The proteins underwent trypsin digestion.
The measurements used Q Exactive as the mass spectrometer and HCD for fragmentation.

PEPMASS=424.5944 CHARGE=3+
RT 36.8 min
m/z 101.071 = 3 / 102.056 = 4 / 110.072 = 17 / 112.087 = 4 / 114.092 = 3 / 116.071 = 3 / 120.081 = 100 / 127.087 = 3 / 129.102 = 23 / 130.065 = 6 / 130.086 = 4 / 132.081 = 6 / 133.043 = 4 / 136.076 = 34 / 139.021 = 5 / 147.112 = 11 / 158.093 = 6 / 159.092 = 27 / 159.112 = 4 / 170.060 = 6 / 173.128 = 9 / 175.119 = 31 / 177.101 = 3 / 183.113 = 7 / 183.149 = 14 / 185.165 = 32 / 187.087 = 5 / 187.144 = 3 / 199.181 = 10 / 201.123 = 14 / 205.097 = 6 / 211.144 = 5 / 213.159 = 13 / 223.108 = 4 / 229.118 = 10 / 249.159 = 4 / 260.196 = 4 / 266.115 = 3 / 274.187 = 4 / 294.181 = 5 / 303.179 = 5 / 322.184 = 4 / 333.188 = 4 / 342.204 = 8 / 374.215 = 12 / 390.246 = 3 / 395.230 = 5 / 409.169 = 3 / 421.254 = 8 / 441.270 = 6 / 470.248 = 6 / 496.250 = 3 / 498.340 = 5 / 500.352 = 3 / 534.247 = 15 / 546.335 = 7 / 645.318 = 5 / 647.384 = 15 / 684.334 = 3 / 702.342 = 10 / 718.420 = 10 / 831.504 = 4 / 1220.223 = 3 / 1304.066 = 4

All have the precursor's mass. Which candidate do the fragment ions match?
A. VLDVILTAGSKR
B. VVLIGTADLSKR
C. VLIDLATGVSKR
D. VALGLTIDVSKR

C

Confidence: 0.99
Marked peaks: 175.12: y1+ | 390.25: y3+ | 546.34: y5+ | 647.38: y6+ | 718.42: y7+ | 831.50: y8+ | 213.16: b2+ | 441.27: b4+ | 158.09: y1-NH3+ | 185.17: a2+ | 342.20: internal-LID | 112.09: Imm-R-NH3